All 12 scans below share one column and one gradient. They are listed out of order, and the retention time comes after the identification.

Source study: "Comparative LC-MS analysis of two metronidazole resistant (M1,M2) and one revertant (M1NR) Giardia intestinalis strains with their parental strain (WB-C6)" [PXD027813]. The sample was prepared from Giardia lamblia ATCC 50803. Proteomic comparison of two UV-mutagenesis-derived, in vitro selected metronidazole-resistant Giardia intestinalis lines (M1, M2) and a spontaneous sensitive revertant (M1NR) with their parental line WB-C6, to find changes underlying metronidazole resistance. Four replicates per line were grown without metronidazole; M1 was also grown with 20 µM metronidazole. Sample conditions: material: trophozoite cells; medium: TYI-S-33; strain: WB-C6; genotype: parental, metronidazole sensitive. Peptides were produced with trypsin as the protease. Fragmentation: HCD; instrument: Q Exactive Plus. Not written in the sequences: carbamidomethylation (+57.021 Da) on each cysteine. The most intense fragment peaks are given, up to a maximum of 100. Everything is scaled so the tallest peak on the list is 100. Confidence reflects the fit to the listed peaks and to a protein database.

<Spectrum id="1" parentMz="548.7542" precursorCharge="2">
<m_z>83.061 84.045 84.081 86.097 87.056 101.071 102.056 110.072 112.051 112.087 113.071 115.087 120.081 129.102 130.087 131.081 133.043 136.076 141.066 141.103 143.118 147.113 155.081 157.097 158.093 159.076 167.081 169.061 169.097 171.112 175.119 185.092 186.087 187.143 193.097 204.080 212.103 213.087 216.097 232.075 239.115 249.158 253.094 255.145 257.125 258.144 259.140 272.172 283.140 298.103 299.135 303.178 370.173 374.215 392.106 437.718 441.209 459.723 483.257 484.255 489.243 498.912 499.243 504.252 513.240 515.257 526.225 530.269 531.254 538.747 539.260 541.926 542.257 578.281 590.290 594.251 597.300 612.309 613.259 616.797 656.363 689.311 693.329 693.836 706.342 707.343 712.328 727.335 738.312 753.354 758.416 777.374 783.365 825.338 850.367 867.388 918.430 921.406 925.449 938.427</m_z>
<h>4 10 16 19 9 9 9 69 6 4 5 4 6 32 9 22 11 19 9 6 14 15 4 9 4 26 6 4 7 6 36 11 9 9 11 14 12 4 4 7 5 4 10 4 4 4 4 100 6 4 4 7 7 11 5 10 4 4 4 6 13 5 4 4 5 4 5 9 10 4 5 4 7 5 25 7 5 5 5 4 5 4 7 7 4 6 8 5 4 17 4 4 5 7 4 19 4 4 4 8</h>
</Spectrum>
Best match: ASANYTDAQR
Confidence: firm
Identified fragments: 84.045 [Q-17 immonium], 87.056 [N immonium], 101.071 [Q immonium], 112.087 [R-17 immonium], 131.081 [a(2)], 136.076 [Y immonium], 141.066 [b(2)-18], 158.093 [y(1)-17], 159.076 [b(2)], 175.119 [y(1)], 212.103 [b(3)-18], 303.178 [y(2)], 374.215 [y(3)], 489.243 [y(4)], 513.240 [y(9)^2+], 590.290 [y(5)], 753.354 [y(6)], 850.367 [y(7)-17], 867.388 [y(7)], 921.406 [y(8)-17], 938.427 [y(8)]
Recorded at 15.3 min

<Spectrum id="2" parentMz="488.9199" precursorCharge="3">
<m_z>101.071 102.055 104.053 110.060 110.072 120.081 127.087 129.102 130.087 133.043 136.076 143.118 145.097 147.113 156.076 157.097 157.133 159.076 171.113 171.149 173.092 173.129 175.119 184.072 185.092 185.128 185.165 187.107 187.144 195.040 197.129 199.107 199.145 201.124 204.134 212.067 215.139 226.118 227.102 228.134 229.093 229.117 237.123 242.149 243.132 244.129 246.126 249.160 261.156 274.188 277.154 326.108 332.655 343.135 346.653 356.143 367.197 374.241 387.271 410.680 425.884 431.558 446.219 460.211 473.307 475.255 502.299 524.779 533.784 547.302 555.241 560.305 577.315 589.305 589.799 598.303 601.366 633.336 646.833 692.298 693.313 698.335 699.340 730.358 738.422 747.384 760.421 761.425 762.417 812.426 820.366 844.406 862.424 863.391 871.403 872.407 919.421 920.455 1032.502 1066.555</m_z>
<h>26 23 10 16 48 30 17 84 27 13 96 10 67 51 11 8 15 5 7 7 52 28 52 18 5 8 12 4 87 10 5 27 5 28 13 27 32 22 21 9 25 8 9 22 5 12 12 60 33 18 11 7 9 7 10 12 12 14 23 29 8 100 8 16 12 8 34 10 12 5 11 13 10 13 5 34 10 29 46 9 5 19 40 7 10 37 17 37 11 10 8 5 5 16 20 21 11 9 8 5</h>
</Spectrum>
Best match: ATPEEQAHQVINK
Confidence: firm
Identified fragments: 101.071 [Q immonium], 102.055 [E immonium], 110.072 [H immonium], 129.102 [y(1)-18], 130.087 [y(1)-17], 145.097 [a(2)], 147.113 [y(1)], 173.092 [b(2)], 242.149 [a(3)], 244.129 [y(2)-17], 261.156 [y(2)], 356.143 [int(PEE)], 374.241 [y(3)], 431.558 [y(11)^3+], 473.307 [y(4)], 524.779 [y(9)-18^2+], 533.784 [y(9)^2+], 555.241 [int(PEEQA)], 589.305 [y(10)-18^2+], 589.799 [y(10)-17^2+], 598.303 [y(10)^2+], 601.366 [y(5)], 646.833 [y(11)^2+], 692.298 [int(PEEQAH)], 738.422 [y(6)], 1066.555 [y(9)]
Recorded at 32.6 min

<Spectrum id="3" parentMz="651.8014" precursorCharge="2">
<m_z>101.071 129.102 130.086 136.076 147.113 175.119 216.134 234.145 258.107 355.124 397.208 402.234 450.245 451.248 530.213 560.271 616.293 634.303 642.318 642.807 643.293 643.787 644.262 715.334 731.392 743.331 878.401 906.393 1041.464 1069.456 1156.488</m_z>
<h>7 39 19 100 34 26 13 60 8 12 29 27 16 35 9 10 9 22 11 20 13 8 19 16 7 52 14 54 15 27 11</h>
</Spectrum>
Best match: RDEENVYYSK
Confidence: firm
Identified fragments: 129.102 [y(1)-18], 130.086 [y(1)-17], 136.076 [Y immonium], 147.113 [y(1)], 216.134 [y(2)-18], 234.145 [y(2)], 397.208 [y(3)], 560.271 [y(4)], 642.318 [y(5)-17], 643.293 [prec-17^2+], 644.262 [b(5)], 715.334 [a(6)], 743.331 [b(6)], 878.401 [a(7)], 906.393 [b(7)], 1041.464 [a(8)], 1069.456 [b(8)], 1156.488 [b(9)]
Recorded at 22.1 min

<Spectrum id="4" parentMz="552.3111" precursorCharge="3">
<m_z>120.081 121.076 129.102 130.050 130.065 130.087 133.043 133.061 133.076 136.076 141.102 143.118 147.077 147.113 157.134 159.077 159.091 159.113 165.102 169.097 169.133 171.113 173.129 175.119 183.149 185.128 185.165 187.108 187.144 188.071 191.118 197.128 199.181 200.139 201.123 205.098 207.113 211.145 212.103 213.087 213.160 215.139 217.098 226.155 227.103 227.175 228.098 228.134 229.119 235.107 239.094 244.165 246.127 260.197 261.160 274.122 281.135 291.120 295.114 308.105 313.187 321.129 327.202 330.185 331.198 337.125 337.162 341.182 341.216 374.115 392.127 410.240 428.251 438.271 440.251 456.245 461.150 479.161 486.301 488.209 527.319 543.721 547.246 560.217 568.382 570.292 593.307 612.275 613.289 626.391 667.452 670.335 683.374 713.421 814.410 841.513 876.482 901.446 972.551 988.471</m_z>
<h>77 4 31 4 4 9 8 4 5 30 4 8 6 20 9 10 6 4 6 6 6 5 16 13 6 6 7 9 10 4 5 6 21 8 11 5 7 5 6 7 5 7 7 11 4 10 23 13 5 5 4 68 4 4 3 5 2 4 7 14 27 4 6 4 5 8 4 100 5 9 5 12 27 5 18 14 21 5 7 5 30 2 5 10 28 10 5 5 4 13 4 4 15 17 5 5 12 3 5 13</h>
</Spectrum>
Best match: KLVNLVSSMLNPDPK
Confidence: firm
Identified fragments: 129.102 [y(1)-18], 130.087 [y(1)-17], 147.113 [y(1)], 226.155 [y(2)-18], 244.165 [y(2)], 327.202 [int(LVN)], 341.182 [y(3)-18], 438.271 [b(4)-17], 456.245 [y(4)], 568.382 [b(5)], 570.292 [y(5)], 667.452 [b(6)], 683.374 [y(6)], 814.410 [y(7)], 841.513 [b(8)], 901.446 [y(8)], 972.551 [b(9)], 988.471 [y(9)]
Recorded at 77.1 min

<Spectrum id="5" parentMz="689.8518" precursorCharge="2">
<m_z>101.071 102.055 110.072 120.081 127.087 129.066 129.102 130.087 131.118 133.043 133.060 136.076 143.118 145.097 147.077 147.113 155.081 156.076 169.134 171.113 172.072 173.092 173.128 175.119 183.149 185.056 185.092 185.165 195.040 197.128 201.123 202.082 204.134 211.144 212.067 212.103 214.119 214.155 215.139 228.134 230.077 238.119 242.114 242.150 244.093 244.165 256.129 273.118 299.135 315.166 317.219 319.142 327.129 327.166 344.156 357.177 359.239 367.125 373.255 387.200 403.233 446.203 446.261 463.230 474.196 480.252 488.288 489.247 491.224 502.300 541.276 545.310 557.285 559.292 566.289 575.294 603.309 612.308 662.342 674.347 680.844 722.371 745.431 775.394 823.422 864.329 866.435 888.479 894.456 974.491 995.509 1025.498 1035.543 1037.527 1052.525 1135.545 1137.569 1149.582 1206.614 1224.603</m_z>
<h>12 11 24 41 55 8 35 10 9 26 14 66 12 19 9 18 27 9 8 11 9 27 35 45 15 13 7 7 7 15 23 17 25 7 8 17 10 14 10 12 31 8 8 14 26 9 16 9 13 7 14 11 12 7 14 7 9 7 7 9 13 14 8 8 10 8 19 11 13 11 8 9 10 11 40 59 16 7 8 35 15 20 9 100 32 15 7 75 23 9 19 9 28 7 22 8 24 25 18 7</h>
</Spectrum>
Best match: ATGNFLTADEAIR
Confidence: firm
Identified fragments: 102.055 [E immonium], 120.081 [F immonium], 145.097 [a(2)], 155.081 [b(2)-18], 173.092 [b(2)], 175.119 [y(1)], 212.103 [b(3)-18], 273.118 [int(TGN)], 319.142 [int(GNF)], 327.129 [b(4)-17], 344.156 [b(4)], 359.239 [y(3)], 463.230 [a(5)], 474.196 [b(5)-17], 488.288 [y(4)], 491.224 [b(5)], 566.289 [y(10)-18^2+], 575.294 [y(10)^2+], 603.309 [y(5)], 674.347 [y(6)], 680.844 [prec-18^2+], 775.394 [y(7)], 888.479 [y(8)], 1035.543 [y(9)], 1149.582 [y(10)], 1206.614 [y(11)]
Another precursor seems to contribute: DNPGTATFEELGK (2+, m/z 689.83): 147.113 [y(1)], 204.134 [y(2)], 230.077 [b(2)], 317.219 [y(3)], 446.261 [y(4)], 722.371 [y(6)], 823.422 [y(7)], 894.456 [y(8)], 995.509 [y(9)], 1052.525 [y(10)]
Recorded at 63.4 min

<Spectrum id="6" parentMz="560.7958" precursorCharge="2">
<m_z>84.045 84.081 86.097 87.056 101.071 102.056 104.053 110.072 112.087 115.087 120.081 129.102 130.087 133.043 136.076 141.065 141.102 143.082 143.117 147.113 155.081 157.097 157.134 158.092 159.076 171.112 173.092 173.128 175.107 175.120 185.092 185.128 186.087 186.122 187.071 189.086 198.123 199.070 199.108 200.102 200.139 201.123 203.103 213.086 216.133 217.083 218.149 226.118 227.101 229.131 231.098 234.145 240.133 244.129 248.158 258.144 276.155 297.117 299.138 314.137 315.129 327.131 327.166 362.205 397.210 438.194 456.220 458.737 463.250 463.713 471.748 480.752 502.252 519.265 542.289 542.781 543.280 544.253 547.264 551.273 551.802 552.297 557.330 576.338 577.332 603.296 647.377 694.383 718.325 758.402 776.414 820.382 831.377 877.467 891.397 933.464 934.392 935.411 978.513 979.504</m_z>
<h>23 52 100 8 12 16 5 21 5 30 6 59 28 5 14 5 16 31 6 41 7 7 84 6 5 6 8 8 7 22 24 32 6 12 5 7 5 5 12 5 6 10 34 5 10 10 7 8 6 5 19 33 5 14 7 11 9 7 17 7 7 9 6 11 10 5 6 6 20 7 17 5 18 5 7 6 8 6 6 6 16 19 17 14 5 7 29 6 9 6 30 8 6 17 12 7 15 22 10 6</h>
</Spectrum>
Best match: AATTEALTNTK
Confidence: firm
Identified fragments: 84.045 [E-18 immonium], 84.081 [K-17 immonium], 86.097 [L/I immonium], 87.056 [N immonium], 102.056 [E immonium], 115.087 [a(2)], 129.102 [y(1)-18], 130.087 [y(1)-17], 143.082 [b(2)], 147.113 [y(1)], 216.133 [a(3)], 226.118 [b(3)-18], 244.129 [b(3)], 248.158 [y(2)], 327.166 [b(4)-18], 362.205 [y(3)], 463.250 [y(4)], 480.752 [y(9)-18^2+], 576.338 [y(5)], 647.377 [y(6)], 758.402 [y(7)-18], 776.414 [y(7)], 877.467 [y(8)], 978.513 [y(9)]
Recorded at 21.9 min

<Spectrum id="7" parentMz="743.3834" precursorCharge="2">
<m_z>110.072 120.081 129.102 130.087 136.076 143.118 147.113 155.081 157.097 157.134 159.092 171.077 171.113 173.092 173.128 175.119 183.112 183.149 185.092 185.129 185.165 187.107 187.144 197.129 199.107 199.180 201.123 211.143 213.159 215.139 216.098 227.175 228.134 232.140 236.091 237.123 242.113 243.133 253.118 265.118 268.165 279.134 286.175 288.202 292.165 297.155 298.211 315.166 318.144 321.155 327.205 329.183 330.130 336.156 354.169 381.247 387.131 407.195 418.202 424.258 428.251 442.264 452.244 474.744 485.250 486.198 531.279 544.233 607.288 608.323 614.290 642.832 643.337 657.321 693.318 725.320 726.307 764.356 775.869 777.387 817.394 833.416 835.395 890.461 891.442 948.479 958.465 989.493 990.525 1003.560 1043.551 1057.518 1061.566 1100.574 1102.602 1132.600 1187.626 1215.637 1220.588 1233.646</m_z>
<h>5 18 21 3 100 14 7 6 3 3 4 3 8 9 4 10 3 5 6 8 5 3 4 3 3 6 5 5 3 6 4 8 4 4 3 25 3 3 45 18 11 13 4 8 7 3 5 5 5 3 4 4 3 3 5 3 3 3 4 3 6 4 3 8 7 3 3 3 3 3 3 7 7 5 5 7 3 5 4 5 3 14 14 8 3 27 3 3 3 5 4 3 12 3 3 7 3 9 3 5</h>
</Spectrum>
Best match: YKSDQAAALLATYA
Confidence: firm
Identified fragments: 136.076 [Y immonium], 253.118 [y(2)], 268.165 [int(LAT-18)], 286.175 [int(LAT)], 292.165 [b(2)], 298.211 [int(ALL)], 327.205 [int(AAAL)], 336.156 [y(3)-18], 354.169 [y(3)], 407.195 [y(4)-18], 418.202 [b(8)^2+], 474.744 [b(9)^2+], 531.279 [b(10)^2+], 608.323 [b(12)-18^2+], 693.318 [b(6)], 764.356 [b(7)], 817.394 [b(8)-18], 835.395 [b(8)], 948.479 [b(9)], 1043.551 [b(10)-18], 1061.566 [b(10)], 1132.600 [b(11)], 1215.637 [b(12)-18], 1233.646 [b(12)]
Recorded at 79.8 min

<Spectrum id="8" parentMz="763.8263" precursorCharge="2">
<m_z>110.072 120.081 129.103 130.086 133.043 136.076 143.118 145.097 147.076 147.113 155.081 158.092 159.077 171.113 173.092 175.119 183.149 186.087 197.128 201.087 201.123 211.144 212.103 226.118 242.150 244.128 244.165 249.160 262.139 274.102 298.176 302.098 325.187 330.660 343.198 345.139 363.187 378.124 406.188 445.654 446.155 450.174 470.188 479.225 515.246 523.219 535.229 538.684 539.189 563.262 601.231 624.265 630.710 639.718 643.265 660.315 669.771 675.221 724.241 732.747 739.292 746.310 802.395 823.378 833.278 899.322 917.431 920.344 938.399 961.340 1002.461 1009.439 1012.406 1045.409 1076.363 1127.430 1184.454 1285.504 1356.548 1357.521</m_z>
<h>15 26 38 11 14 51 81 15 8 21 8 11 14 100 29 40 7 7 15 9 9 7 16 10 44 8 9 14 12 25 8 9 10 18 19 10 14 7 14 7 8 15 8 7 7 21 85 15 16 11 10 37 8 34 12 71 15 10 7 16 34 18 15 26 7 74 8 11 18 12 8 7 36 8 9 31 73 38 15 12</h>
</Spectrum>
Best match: GLATGDLCDTCTDK
Confidence: firm
Identified fragments: 129.103 [y(1)-18], 130.086 [y(1)-17], 133.043 [C(cam) immonium], 143.118 [a(2)], 145.097 [int(AT-28)], 147.113 [y(1)], 155.081 [int(AT-18)], 159.077 [int(TG)], 171.113 [b(2)], 173.092 [int(AT)], 242.150 [b(3)], 244.128 [y(2)-18], 262.139 [y(2)], 274.102 [int(TGD)], 325.187 [b(4)-18], 343.198 [b(4)], 345.139 [int(ATGD)], 363.187 [y(3)], 515.246 [b(6)], 523.219 [y(4)], 624.265 [y(5)], 669.771 [y(12)-18^2+], 739.292 [y(6)], 899.322 [y(7)], 1012.406 [y(8)], 1127.430 [y(9)], 1184.454 [y(10)], 1285.504 [y(11)], 1356.548 [y(12)]
Recorded at 43.9 min

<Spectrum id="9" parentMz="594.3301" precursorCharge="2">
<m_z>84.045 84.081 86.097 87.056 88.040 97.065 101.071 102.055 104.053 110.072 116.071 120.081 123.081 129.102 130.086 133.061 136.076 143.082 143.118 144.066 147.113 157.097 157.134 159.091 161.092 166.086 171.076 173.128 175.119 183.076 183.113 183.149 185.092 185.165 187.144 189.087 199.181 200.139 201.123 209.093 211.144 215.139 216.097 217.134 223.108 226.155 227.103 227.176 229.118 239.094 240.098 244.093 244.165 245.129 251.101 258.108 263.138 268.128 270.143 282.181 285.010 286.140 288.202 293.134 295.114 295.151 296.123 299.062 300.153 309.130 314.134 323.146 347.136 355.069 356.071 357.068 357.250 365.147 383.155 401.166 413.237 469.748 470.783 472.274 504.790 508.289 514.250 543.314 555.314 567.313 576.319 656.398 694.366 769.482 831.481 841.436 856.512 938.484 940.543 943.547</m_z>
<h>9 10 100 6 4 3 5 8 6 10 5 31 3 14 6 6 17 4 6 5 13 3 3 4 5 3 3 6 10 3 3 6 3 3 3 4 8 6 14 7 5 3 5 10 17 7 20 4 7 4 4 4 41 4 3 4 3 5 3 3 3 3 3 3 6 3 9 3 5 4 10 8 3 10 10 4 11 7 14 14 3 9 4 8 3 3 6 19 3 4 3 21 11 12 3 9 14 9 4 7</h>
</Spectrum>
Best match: (+42.01)-TTSSLIADLPK
Confidence: firm
Identified fragments: 84.081 [K-17 immonium], 86.097 [L/I immonium], 88.040 [D immonium], 116.071 [a(1)], 129.102 [y(1)-18], 130.086 [y(1)-17], 144.066 [b(1)], 147.113 [y(1)], 226.155 [y(2)-18], 227.103 [b(2)-18], 244.165 [y(2)], 300.153 [int(IAD)], 314.134 [b(3)-18], 357.250 [y(3)], 401.166 [b(4)-18], 413.237 [int(LIAD)], 472.274 [y(4)], 514.250 [b(5)-18], 543.314 [y(5)], 656.398 [y(6)], 769.482 [y(7)], 856.512 [y(8)], 943.547 [y(9)]
Recorded at 89.7 min

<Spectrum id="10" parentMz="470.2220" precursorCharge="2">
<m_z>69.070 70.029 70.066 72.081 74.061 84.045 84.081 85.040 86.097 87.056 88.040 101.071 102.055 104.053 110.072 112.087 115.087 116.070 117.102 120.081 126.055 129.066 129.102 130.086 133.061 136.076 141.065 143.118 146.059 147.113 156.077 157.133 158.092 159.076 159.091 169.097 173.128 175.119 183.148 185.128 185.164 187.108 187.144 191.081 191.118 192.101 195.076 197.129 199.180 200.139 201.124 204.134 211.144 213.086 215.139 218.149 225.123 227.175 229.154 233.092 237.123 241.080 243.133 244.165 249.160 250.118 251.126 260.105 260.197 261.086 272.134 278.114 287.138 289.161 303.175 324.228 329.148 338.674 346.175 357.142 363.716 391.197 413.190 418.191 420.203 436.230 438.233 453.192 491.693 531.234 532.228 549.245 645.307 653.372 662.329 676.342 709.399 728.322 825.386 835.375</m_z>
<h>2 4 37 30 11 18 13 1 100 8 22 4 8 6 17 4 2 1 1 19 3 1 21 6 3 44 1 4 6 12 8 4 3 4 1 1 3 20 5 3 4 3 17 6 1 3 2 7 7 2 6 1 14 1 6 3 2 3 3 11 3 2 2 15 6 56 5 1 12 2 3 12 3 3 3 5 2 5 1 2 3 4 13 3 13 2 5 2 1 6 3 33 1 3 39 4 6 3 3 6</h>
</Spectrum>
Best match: NYIEMNR
Confidence: firm
Identified fragments: 84.045 [E-18 immonium], 86.097 [L/I immonium], 87.056 [a(1)], 102.055 [E immonium], 104.053 [M immonium], 112.087 [R-17 immonium], 136.076 [Y immonium], 158.092 [y(1)-17], 175.119 [y(1)], 215.139 [int(IE-28)], 225.123 [int(IE-18)], 243.133 [int(IE)], 250.118 [a(2)], 260.105 [b(2)-18], 261.086 [b(2)-17], 272.134 [y(2)-17], 278.114 [b(2)], 289.161 [y(2)], 391.197 [b(3)], 420.203 [y(3)], 531.234 [y(4)-18], 549.245 [y(4)], 645.307 [y(5)-17], 662.329 [y(5)], 825.386 [y(6)]
Recorded at 35.5 min

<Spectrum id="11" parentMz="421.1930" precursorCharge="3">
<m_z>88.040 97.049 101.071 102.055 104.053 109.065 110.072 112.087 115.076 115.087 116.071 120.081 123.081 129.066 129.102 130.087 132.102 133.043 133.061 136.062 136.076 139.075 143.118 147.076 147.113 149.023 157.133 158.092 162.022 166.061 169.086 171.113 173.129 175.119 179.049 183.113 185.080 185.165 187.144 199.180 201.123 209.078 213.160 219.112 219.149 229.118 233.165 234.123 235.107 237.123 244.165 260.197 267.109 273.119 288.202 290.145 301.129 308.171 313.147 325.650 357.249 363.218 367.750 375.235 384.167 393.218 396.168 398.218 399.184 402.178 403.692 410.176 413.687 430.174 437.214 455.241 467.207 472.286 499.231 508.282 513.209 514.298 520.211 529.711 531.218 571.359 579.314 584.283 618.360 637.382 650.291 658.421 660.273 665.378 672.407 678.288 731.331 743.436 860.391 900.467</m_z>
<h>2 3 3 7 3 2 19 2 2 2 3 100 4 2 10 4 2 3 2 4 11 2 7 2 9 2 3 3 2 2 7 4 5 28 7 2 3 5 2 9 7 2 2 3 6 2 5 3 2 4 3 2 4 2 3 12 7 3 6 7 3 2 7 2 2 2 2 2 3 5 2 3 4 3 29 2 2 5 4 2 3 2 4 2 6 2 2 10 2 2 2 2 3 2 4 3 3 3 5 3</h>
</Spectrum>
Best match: TYHEFFFDR
Confidence: firm
Identified fragments: 88.040 [D immonium], 102.055 [E immonium], 110.072 [H immonium], 112.087 [R-17 immonium], 120.081 [F immonium], 136.076 [Y immonium], 158.092 [y(1)-17], 175.119 [y(1)], 219.112 [y(3)^2+], 237.123 [a(2)], 267.109 [int(HE)], 273.119 [y(2)-17], 290.145 [y(2)], 301.129 [int(YH)], 384.167 [b(3)-18], 402.178 [b(3)], 430.174 [int(YHE)], 437.214 [y(3)], 499.231 [y(7)^2+], 513.209 [b(4)-18], 531.218 [b(4)], 584.283 [y(4)], 650.291 [a(5)], 660.273 [b(5)-18], 678.288 [b(5)], 860.391 [y(6)]
Recorded at 62.9 min

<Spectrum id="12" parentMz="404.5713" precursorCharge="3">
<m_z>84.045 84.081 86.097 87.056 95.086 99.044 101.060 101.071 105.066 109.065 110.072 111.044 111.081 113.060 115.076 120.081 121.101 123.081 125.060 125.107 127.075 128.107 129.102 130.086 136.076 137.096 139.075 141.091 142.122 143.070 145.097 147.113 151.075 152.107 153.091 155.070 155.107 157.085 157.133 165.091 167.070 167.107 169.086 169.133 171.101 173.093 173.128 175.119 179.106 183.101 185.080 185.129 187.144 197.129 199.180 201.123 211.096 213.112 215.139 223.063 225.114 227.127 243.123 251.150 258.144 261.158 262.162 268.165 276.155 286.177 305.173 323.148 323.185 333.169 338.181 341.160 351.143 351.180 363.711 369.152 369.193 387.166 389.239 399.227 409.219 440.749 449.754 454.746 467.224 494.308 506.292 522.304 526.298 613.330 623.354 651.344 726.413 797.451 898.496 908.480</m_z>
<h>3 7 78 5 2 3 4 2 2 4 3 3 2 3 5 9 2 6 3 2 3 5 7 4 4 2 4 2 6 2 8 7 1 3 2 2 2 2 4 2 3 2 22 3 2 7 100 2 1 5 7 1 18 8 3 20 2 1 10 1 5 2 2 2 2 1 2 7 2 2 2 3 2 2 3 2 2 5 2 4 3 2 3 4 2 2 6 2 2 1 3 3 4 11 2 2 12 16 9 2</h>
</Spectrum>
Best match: SILTALSHLEK
Confidence: firm
Identified fragments: 84.045 [E-18 immonium], 84.081 [K-17 immonium], 86.097 [L/I immonium], 110.072 [H immonium], 129.102 [y(1)-18], 130.086 [y(1)-17], 145.097 [int(TA-28)], 147.113 [y(1)], 157.133 [int(AL-28)], 173.093 [int(TA)], 173.128 [a(2)], 185.129 [int(AL)], 187.144 [int(LT-28)], 197.129 [int(LT-18)], 201.123 [b(2)], 215.139 [int(LT)], 251.150 [int(HL)], 258.144 [y(2)-18], 268.165 [int(LTA-18)], 276.155 [y(2)], 286.177 [int(LTA)], 338.181 [int(LSH)], 363.711 [y(6)^2+], 389.239 [y(3)], 399.227 [y(7)^2+], 409.219 [int(ALSH)], 440.749 [y(8)-18^2+], 449.754 [y(8)^2+], 467.224 [int(SHLE)], 506.292 [y(9)^2+], 526.298 [y(4)], 613.330 [y(5)], 726.413 [y(6)], 797.451 [y(7)], 898.496 [y(8)]
Recorded at 73.5 min